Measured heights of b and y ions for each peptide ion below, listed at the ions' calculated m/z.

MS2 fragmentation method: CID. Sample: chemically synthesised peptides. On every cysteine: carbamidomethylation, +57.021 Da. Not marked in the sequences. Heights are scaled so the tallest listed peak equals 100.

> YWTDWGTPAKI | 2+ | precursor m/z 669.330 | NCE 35
(260.1969 m/z, 13) <y2>
(331.2340 m/z, 3) <y3>
(350.1499 m/z, 37) <b2>
(428.2867 m/z, 86) <y4>
(451.1976 m/z, 8) <b3>
(494.7585 m/z, 3) <y9++>
(529.3344 m/z, 13) <y5>
(566.2245 m/z, 14) <b4>
(586.3559 m/z, 25) <y6>
(587.7982 m/z, 9) <y10++>
(603.7825 m/z, 14) <b10++>
(752.3038 m/z, 21) <b5>
(772.4352 m/z, 22) <y7>
(809.3253 m/z, 11) <b6>
(887.4622 m/z, 19) <y8>
(910.3730 m/z, 63) <b7>
(988.5098 m/z, 100) <y9>
(1078.4629 m/z, 21) <b9>
(1174.5891 m/z, 3) <y10>
(1206.5579 m/z, 5) <b10>

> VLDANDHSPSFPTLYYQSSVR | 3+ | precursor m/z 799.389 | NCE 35
(274.1874 m/z, 2) <y2>
(328.1867 m/z, 2) <b3>
(361.2194 m/z, 9) <y3>
(399.2238 m/z, 1) <b4>
(448.2514 m/z, 21) <y4>
(451.7220 m/z, 3) <y7++>
(475.2223 m/z, 1) <b9++>
(508.2640 m/z, 3) <y8++>
(518.7383 m/z, 2) <b10++>
(558.7878 m/z, 2) <y9++>
(576.3100 m/z, 26) <y5>
(592.2725 m/z, 11) <b11++>
(607.3142 m/z, 49) <y10++>
(640.7990 m/z, 10) <b12++>
(680.8484 m/z, 11) <y11++>
(691.3228 m/z, 20) <b13++>
(739.3734 m/z, 100) <y6>
(747.8648 m/z, 42) <b14++>
(772.8908 m/z, 5) <y13++>
(816.4069 m/z, 3) <y14++>
(829.3965 m/z, 30) <b15++>
(852.3846 m/z, 4) <b8>
(884.9363 m/z, 2) <y15++>
(902.4366 m/z, 97) <y7>
(910.9282 m/z, 16) <b16++>
(974.9574 m/z, 18) <b17++>
(999.4713 m/z, 2) <y17++>
(1015.5208 m/z, 12) <y8>
(1018.4734 m/z, 17) <b18++>
(1034.9897 m/z, 4) <y18++>
(1036.4694 m/z, 8) <b10>
(1061.9895 m/z, 6) <b19++>
(1092.5033 m/z, 27) <y19++>
(1111.5237 m/z, 6) <b20++>
(1116.5684 m/z, 10) <y9>
(1149.0453 m/z, 1) <y20++>
(1183.5378 m/z, 56) <b11>
(1213.6212 m/z, 20) <y10>
(1381.6383 m/z, 3) <b13>
(1494.7223 m/z, 2) <b14>

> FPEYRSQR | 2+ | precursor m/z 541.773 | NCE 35
(175.1190 m/z, 9) <y1>
(245.1284 m/z, 3) <b2>
(303.1775 m/z, 3) <y2>
(347.1714 m/z, 1) <b5++>
(355.1906 m/z, 100) <y5++>
(374.1711 m/z, 6) <b3>
(390.2096 m/z, 14) <y3>
(390.6874 m/z, 2) <b6++>
(419.7119 m/z, 17) <y6++>
(454.7167 m/z, 2) <b7++>
(468.2383 m/z, 32) <y7++>
(693.3355 m/z, 8) <b5>
(709.3740 m/z, 9) <y5>
(780.3675 m/z, 2) <b6>
(838.4166 m/z, 3) <y6>
(908.4261 m/z, 17) <b7>
(935.4694 m/z, 2) <y7>

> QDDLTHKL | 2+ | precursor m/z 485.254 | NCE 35
(244.0928 m/z, 17) <b2>
(260.1969 m/z, 27) <y2>
(306.1974 m/z, 13) <y5++>
(355.6588 m/z, 5) <b6++>
(359.1198 m/z, 13) <b3>
(363.7109 m/z, 14) <y6++>
(397.2558 m/z, 23) <y3>
(419.7063 m/z, 100) <b7++>
(421.2243 m/z, 18) <y7++>
(472.2038 m/z, 6) <b4>
(498.3035 m/z, 19) <y4>
(573.2515 m/z, 4) <b5>
(611.3875 m/z, 18) <y5>
(710.3104 m/z, 18) <b6>
(726.4145 m/z, 33) <y6>
(838.4053 m/z, 4) <b7>
(841.4414 m/z, 5) <y7>

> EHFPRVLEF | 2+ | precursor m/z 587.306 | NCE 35
(166.0863 m/z, 2) <y1>
(267.1088 m/z, 25) <b2>
(295.1288 m/z, 5) <y2>
(408.2129 m/z, 3) <y3>
(414.1772 m/z, 41) <b3>
(440.2454 m/z, 15) <b7++>
(454.2554 m/z, 2) <y7++>
(504.7667 m/z, 53) <b8++>
(507.2813 m/z, 7) <y4>
(522.7849 m/z, 17) <y8++>
(663.3824 m/z, 7) <y5>
(667.3311 m/z, 2) <b5>
(760.4352 m/z, 100) <y6>
(766.3995 m/z, 3) <b6>
(879.4835 m/z, 9) <b7>
(907.5036 m/z, 68) <y7>
(1008.5261 m/z, 10) <b8>

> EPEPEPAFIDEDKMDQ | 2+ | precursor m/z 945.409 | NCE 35
(356.1452 m/z, 7) <b3>
(393.1439 m/z, 3) <y3>
(453.1980 m/z, 3) <b4>
(497.2133 m/z, 1) <y8++>
(521.2388 m/z, 7) <y4>
(582.2406 m/z, 4) <b5>
(606.2661 m/z, 2) <y10++>
(636.2657 m/z, 10) <y5>
(654.7925 m/z, 8) <y11++>
(679.2933 m/z, 3) <b6>
(719.3138 m/z, 2) <y12++>
(749.3408 m/z, 5) <b13++>
(750.3304 m/z, 6) <b7>
(765.3083 m/z, 15) <y6>
(767.8401 m/z, 86) <y13++>
(814.8611 m/z, 7) <b14++>
(832.3615 m/z, 100) <y14++>
(872.3746 m/z, 75) <b15++>
(880.3353 m/z, 69) <y7>
(897.3989 m/z, 16) <b8>
(993.4194 m/z, 46) <y8>
(1010.4829 m/z, 6) <b9>
(1125.5099 m/z, 6) <b10>
(1140.4878 m/z, 34) <y9>
(1211.5249 m/z, 4) <y10>
(1254.5525 m/z, 1) <b11>
(1308.5776 m/z, 63) <y11>
(1369.5795 m/z, 3) <b12>
(1437.6202 m/z, 1) <y12>
(1534.6730 m/z, 8) <y13>
(1663.7156 m/z, 5) <y14>
(1743.7418 m/z, 2) <b15>

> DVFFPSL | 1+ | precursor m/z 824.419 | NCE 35
(316.1867 m/z, 100) <y3>
(362.1711 m/z, 41) <b3>
(463.2551 m/z, 41) <y4>
(509.2395 m/z, 83) <b4>
(606.2922 m/z, 16) <b5>
(610.3235 m/z, 32) <y5>
(693.3243 m/z, 17) <b6>
(709.3920 m/z, 11) <y6>

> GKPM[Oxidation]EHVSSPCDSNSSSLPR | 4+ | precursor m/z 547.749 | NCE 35
(186.1237 m/z, 7) <b2>
(272.1717 m/z, 43) <y2>
(280.1635 m/z, 7) <y5++>
(323.6796 m/z, 7) <y6++>
(380.7010 m/z, 14) <y7++>
(385.2558 m/z, 36) <y3>
(398.1945 m/z, 21) <b7++>
(409.5146 m/z, 7) <b11+++>
(441.7105 m/z, 7) <b8++>
(447.8569 m/z, 29) <b12+++>
(472.2878 m/z, 100) <y4>
(476.8676 m/z, 71) <b13+++>
(485.2266 m/z, 14) <b9++>
(514.8819 m/z, 57) <b14+++>
(559.3198 m/z, 79) <y5>
(572.9033 m/z, 29) <b16+++>
(601.9139 m/z, 14) <b17+++>
(610.2722 m/z, 14) <y11++>
(613.7682 m/z, 21) <b11++>
(639.6086 m/z, 21) <b18+++>
(646.3519 m/z, 43) <y6>
(668.2913 m/z, 7) <y18+++>
(671.2817 m/z, 64) <b12++>
(714.7977 m/z, 43) <b13++>
(760.3948 m/z, 14) <y7>
(771.8192 m/z, 71) <b14++>
(815.3679 m/z, 21) <y15++>

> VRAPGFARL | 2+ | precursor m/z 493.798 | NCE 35
(256.1768 m/z, 40) <b2>
(282.1686 m/z, 2) <y5++>
(288.2030 m/z, 2) <y2>
(314.6819 m/z, 2) <b6++>
(327.2139 m/z, 17) <b3>
(330.6950 m/z, 12) <y6++>
(350.2005 m/z, 5) <b7++>
(359.2401 m/z, 5) <y3>
(366.2136 m/z, 5) <y7++>
(428.2510 m/z, 100) <b8++>
(444.2641 m/z, 9) <y8++>
(481.2881 m/z, 6) <b5>
(506.3085 m/z, 2) <y4>
(563.3300 m/z, 9) <y5>
(628.3566 m/z, 25) <b6>
(660.3828 m/z, 72) <y6>
(699.3937 m/z, 33) <b7>
(731.4199 m/z, 96) <y7>
(855.4948 m/z, 10) <b8>

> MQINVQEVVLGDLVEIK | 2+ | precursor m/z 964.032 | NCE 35
(373.1904 m/z, 3) <b3>
(389.2395 m/z, 10) <y3>
(487.2333 m/z, 4) <b4>
(488.3079 m/z, 10) <y4>
(586.3018 m/z, 22) <b5>
(601.3920 m/z, 12) <y5>
(714.3604 m/z, 10) <b6>
(716.4189 m/z, 16) <y6>
(773.4404 m/z, 100) <y7>
(843.4029 m/z, 13) <b7>
(886.5244 m/z, 60) <y8>
(898.5118 m/z, 3) <y16++>
(942.4713 m/z, 28) <b8>
(985.5928 m/z, 55) <y9>
(1041.5398 m/z, 27) <b9>
(1084.6613 m/z, 28) <y10>
(1154.6238 m/z, 42) <b10>
(1211.6453 m/z, 9) <b11>
(1213.7039 m/z, 29) <y11>
(1326.6722 m/z, 8) <b12>
(1341.7625 m/z, 56) <y12>
(1439.7562 m/z, 6) <b13>
(1440.8308 m/z, 18) <y13>
(1538.8247 m/z, 14) <b14>
(1554.8738 m/z, 23) <y14>
(1667.8673 m/z, 13) <b15>
(1780.9513 m/z, 5) <b16>